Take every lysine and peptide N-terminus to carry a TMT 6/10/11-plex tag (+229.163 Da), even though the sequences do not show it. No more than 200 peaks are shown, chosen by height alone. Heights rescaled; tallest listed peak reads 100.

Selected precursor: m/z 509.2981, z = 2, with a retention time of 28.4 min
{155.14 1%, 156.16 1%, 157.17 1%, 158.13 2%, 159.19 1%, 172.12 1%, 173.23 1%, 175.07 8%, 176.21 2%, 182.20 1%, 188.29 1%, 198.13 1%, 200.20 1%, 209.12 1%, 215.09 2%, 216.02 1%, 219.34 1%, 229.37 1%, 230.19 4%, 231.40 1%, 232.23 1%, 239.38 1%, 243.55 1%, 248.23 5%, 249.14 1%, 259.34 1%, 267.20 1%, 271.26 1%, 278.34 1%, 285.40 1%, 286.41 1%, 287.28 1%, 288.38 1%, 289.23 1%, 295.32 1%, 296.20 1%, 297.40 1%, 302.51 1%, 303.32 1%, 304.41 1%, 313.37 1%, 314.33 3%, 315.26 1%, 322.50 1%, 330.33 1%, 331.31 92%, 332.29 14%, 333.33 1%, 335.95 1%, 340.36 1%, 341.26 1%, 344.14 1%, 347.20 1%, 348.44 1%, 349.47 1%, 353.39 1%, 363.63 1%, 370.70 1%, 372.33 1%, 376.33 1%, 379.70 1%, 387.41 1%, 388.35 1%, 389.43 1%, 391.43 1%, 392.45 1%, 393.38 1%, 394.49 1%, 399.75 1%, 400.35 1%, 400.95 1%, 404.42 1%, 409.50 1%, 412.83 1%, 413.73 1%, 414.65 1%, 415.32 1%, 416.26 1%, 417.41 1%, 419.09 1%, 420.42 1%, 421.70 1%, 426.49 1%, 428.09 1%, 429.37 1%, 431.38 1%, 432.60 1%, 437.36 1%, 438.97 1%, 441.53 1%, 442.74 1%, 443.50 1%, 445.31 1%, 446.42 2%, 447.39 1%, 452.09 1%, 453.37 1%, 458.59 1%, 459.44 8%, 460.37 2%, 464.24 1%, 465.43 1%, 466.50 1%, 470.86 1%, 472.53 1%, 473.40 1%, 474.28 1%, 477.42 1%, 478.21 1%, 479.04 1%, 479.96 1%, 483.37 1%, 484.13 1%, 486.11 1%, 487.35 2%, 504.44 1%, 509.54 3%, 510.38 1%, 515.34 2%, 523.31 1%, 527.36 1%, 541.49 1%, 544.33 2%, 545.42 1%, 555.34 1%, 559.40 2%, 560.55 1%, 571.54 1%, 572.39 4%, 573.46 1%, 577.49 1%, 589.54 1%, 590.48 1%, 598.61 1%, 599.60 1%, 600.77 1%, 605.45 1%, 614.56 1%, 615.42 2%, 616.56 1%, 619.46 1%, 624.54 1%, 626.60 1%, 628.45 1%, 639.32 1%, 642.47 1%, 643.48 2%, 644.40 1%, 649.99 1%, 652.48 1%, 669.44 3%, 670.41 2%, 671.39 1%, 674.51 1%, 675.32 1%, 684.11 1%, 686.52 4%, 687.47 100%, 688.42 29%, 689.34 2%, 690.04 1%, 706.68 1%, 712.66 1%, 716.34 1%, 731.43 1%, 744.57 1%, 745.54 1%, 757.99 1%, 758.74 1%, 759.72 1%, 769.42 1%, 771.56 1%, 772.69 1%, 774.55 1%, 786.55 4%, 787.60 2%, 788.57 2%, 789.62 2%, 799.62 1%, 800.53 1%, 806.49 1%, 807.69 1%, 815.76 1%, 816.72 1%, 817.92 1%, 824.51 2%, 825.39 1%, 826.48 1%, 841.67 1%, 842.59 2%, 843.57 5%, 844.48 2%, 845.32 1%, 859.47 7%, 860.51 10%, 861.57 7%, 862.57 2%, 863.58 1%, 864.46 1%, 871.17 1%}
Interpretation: TQIDVGR
Match confidence: 0.99
Modifications: only the fixed ones; Molecular formula: C40[13C]4H77N12[15N]O14; Calculated monoisotopic mass: 1016.5817 Da; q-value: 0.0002; Source protein: Lysine-specific demethylase 4C (KDM4C, Q9H3R0); Species: Homo sapiens; Observed mass: 1016.582 Da; Stretches of unproven order: D4-V5
Peak identities: 158.13 = y1-NH3, 175.07 = y1, 314.33 = y3-NH3, 331.31 = y3 or b1, 459.44 = b2, 460.37 = b2 isotope, 559.40 = y5, 560.55 = y5 isotope, 572.39 = b3, 573.46 = b3 isotope, 687.47 = y6, 688.42 = y6 isotope, 786.55 = b5, 787.60 = b5 isotope, 843.57 = b6, 844.48 = b6 isotope

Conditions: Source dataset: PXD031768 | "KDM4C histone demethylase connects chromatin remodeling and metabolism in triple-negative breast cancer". Source species: Homo sapiens. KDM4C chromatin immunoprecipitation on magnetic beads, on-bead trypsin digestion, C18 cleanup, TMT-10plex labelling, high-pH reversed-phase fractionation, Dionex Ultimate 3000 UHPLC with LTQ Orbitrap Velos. The sample: extract: KDM4C chromatin immunoprecipitation (RIME). Proteins were subjected to digestion with trypsin. Instrument and fragmentation method: LTQ Orbitrap Velos, CID. Fragment m/z values are accurate only to about 0.5.